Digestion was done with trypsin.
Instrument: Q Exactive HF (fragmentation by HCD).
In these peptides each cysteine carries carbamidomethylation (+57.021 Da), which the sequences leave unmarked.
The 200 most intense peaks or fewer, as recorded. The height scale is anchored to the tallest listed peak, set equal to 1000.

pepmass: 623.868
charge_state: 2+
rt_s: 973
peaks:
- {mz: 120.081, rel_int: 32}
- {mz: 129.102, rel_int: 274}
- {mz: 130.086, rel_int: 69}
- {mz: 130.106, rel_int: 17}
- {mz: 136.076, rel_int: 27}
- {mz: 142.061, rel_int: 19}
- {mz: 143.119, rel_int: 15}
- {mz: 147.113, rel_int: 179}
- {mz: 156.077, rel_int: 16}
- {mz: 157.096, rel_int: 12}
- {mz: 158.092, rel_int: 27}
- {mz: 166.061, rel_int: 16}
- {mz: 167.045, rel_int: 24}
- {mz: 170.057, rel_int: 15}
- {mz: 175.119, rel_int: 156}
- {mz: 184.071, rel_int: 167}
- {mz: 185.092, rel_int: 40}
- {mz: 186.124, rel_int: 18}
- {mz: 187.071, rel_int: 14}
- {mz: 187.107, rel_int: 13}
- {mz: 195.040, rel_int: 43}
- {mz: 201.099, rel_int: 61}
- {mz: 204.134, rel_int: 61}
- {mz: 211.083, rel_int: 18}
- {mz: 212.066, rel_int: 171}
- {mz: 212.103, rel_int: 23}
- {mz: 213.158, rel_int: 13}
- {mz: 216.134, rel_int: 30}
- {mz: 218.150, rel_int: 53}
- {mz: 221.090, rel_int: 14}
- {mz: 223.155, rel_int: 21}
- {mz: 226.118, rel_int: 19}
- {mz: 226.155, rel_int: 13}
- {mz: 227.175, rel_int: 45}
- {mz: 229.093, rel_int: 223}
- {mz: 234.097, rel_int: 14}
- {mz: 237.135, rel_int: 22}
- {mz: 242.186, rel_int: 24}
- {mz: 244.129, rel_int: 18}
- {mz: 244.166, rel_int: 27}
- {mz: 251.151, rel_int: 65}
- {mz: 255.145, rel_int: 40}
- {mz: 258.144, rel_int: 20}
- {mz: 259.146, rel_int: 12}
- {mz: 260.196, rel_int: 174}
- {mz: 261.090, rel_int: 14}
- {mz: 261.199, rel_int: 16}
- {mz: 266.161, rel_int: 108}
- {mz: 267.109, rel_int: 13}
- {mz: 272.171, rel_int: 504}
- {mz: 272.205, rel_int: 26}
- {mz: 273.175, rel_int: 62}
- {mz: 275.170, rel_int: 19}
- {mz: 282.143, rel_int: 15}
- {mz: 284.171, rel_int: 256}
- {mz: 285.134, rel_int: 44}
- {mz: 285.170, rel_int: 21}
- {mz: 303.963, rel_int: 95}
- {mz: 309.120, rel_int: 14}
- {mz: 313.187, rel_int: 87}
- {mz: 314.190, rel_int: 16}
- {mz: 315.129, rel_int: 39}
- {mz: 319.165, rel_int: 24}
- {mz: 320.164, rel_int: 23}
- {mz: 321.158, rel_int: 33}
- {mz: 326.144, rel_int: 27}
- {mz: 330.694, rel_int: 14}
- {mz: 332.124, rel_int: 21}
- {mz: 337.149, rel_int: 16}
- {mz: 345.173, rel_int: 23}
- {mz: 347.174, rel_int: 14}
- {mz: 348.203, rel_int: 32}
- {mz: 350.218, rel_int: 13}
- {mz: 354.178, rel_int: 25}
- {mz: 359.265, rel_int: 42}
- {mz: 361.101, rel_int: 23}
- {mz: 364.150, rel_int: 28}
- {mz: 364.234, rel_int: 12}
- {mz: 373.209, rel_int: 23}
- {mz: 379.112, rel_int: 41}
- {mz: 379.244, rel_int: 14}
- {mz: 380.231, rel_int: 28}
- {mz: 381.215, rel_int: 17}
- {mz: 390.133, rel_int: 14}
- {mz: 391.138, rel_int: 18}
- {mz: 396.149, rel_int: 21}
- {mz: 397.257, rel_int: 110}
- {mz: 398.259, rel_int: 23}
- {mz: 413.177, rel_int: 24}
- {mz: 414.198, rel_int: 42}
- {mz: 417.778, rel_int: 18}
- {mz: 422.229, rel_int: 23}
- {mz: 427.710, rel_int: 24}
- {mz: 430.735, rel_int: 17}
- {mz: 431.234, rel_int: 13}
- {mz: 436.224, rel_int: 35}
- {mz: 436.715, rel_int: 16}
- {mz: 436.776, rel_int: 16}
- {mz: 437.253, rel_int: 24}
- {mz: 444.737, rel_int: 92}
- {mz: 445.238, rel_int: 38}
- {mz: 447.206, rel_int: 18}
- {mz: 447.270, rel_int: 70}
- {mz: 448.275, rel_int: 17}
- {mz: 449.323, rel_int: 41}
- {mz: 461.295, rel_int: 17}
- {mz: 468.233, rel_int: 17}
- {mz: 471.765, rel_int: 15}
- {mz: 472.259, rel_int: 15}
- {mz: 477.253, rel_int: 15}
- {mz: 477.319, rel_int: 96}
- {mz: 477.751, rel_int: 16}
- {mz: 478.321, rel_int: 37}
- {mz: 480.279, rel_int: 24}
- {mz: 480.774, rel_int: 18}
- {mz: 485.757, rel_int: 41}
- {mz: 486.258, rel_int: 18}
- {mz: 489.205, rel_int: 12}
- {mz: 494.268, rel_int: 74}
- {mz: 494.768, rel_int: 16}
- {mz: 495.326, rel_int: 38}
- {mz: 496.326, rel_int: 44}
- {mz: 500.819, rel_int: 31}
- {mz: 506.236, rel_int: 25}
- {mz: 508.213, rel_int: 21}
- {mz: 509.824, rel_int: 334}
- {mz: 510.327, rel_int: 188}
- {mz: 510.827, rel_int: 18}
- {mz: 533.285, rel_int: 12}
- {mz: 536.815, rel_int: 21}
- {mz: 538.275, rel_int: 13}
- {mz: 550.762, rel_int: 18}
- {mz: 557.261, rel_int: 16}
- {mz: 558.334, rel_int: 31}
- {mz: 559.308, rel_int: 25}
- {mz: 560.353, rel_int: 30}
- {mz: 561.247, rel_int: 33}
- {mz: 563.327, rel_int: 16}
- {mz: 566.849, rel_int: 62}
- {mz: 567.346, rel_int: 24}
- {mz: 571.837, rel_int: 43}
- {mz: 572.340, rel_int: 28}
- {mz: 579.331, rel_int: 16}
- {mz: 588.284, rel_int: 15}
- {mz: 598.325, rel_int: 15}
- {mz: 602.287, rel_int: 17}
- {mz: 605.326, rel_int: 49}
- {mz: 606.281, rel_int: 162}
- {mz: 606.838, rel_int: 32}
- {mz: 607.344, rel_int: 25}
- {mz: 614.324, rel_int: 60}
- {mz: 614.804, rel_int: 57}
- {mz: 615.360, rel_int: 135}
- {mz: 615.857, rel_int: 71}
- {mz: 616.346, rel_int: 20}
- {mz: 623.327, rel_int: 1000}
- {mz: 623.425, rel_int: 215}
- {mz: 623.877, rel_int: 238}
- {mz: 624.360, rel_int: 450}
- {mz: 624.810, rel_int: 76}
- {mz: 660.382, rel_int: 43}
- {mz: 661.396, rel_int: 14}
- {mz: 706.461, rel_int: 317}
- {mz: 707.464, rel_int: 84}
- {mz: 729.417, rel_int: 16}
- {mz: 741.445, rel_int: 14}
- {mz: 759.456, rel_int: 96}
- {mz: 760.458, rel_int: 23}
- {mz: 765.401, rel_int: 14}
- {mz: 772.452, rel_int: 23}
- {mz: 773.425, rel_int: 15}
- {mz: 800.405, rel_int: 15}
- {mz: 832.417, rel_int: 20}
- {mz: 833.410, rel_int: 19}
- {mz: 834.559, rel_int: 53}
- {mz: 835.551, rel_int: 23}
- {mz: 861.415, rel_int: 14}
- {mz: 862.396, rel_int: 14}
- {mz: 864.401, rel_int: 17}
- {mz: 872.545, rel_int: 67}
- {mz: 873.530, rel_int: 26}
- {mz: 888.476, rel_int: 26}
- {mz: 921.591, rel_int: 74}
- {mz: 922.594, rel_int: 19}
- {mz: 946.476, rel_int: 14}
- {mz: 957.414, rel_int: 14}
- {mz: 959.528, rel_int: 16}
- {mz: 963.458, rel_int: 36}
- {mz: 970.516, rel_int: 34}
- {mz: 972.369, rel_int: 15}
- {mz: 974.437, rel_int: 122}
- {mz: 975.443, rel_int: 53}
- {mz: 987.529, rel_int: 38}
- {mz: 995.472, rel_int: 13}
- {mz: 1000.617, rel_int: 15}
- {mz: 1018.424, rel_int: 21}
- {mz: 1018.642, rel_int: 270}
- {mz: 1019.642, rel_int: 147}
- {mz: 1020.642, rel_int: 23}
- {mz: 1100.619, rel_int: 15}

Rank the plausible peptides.
* NNPSKPLHVIK [firm]

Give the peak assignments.
147.113,y1
260.196,y2
359.265,y3
496.326,y4
706.461,y6
834.559,y7
417.778,y7^2
921.591,y8
461.295,y8^2
1018.642,y9
509.824,y9^2
566.849,y10^2
229.093,b2
326.144,b3
413.177,b4
888.476,b8
444.737,b8^2
987.529,b9
494.268,b9^2
1100.619,b10
129.102,y1-H2O
130.086,y1-NH3
242.186,y2-H2O
1000.617,y9-H2O
500.819,y9-H2O^2
558.334,y10-NH3^2
211.083,b2-H2O
212.066,b2-NH3
309.120,b3-NH3
396.149,b4-NH3
436.224,b8-NH3^2
970.516,b9-NH3
485.757,b9-NH3^2
201.099,a2
615.360,precursor-NH3^2
313.187,int. PSK
348.203,int. PLH
350.218,int. LHV
447.270,int. PLHV
560.353,int. PLHVI
660.382,int. PSKPLH
130.106,y1-H2O isotope
261.199,y2 isotope
314.190,int. PSK isotope
445.238,b8^2 isotope
448.275,int. PLHV isotope
486.258,b9-NH3^2 isotope
494.768,b9^2 isotope
510.327,y9^2 isotope
510.827,y9^2 2nd isotope
567.346,y10^2 isotope
615.857,precursor-NH3^2 isotope
707.464,y6 isotope
922.594,y8 isotope
1019.642,y9 isotope
1020.642,y9 2nd isotope